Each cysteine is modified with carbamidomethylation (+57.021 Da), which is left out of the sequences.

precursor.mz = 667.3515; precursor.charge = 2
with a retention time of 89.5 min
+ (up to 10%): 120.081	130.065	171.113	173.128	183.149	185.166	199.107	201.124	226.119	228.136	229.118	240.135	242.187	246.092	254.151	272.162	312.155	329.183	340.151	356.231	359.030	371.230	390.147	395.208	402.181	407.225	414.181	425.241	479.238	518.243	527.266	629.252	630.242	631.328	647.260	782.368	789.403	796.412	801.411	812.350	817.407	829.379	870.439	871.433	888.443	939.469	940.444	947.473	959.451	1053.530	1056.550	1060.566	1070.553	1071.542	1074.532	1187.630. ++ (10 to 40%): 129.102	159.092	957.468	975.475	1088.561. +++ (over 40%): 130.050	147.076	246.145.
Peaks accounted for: 130.050 -> y1-NH3, 147.076 -> y1, 159.092 -> Imm-W, 173.128 -> internal SL-CO, 201.124 -> internal SL, 228.136 -> y2-H2O, 229.118 -> y2-NH3, 242.187 -> b2, 246.092 -> internal NM, 246.145 -> y2, 254.151 -> internal ASL-H2O, 272.162 -> internal ASL, 356.231 -> b3, 371.230 -> internal ASLV, 390.147 -> internal NMGS, 402.181 -> internal GSWA, 479.238 -> b9-H2O^2+, 527.266 -> b5-NH3, 631.328 -> b6, 817.407 -> b7, 870.439 -> b8-H2O, 888.443 -> b8, 957.468 -> b9-H2O, 975.475 -> b9, 1060.566 -> a10, 1070.553 -> b10-H2O, 1071.542 -> b10-NH3, 1088.561 -> b10, 1187.630 -> b11
Peptide matches:
#1 IKNMGSWASLVQ - 98%
Chemical formula: C59H96N16O17S
Calculated monoisotopic mass: 1332.6860 Da
Precursor mass error: +1.8 ppm
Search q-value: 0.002
Precursor neutral mass: 1332.688 Da
Residues the ladder does not order: I1-K2, M4-S6

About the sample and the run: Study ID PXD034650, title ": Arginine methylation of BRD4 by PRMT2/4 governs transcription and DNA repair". The sample material stems from Homo sapiens. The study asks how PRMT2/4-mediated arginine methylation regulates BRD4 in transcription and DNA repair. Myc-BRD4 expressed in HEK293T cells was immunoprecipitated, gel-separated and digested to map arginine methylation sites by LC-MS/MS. Recorded for this sample: strain: HEK293T; material: Myc-BRD4 immunoprecipitate gel band; genotype: overexpression of Myc-BRD4. Proteins were proteolysed with trypsin. Setup: Orbitrap Fusion Lumos, HCD.